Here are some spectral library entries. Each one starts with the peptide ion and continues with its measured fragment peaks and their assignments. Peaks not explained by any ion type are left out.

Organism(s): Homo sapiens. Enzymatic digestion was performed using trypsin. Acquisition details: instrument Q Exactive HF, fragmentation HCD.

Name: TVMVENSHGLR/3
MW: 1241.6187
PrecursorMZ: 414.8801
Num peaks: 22
173.128 100 a2
175.118 12 y1
201.123 21 b2
203.120 54 int. VM-CO
229.117 3 int. VE
231.115 12 int. VM
241.644 2 y4^2+
285.159 2 y5^2+
342.183 4 y6^2+
345.222 15 y3
397.696 10 y7-H2O^2+
406.701 5 y7^2+
456.236 10 y8^2+
482.280 10 y4
521.756 6 y9^2+
569.310 10 y5
666.330 3 y6-NH3
683.355 26 y6
794.385 6 y7-H2O
795.373 8 y7-NH3
812.396 50 y7
911.464 12 y8
Probability: 0.99

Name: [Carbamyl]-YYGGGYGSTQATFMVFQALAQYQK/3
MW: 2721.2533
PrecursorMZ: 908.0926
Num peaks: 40
120.080 41 imm F
129.102 8 y1-H2O
130.085 6 y1-NH3
136.075 100 imm Y
147.112 12 y1
179.081 62 a1
200.102 10 int. QA
207.075 46 b1
221.091 5 int. YG
230.112 4 int. TQ
257.159 7 y2-H2O
258.143 11 y2-NH3
275.170 11 y2
276.133 15 int. FQ
278.113 7 int. YGG
292.129 8 int. QY
313.185 5 int. QAL
335.134 18 int. YGGG
347.170 7 int. FQA
370.137 23 b2
427.157 16 b3
438.233 30 y3
484.180 13 b4
541.201 17 b5
548.281 6 y4-H2O
549.265 13 y4-NH3
566.291 22 y4
620.301 4 y5-NH3
637.326 48 y5
750.412 31 y6
821.448 38 y7
932.483 13 y8-NH3
949.506 17 y8
1096.573 47 y9
1178.622 4 y10-NH3
1195.643 21 y10
1326.682 17 y11
1473.757 11 y12
1574.802 12 y13
1645.830 8 y14
Probability: 0.90

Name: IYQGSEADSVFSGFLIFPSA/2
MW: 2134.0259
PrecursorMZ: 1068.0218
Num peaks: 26
120.080 36 imm F
136.075 9 imm Y
157.096 12 int. PS-CO
159.076 5 y2-H2O
177.086 18 y2
185.091 28 int. PS
199.179 4 int. LI-CO
217.133 10 int. FP-CO
227.175 5 int. LI
233.165 4 int. FL-CO
245.127 13 int. FP
249.159 4 a2
256.127 7 y3-H2O
261.156 3 int. FL
274.102 3 int. GSE
274.138 100 y3
277.153 3 b2
292.127 7 int. YQ
405.211 7 b3
421.205 33 y4
678.308 3 b6
864.375 4 b8
1032.462 6 b10-H2O
1050.471 5 b10
1341.588 4 b13
1488.655 4 b14
Probability: 0.99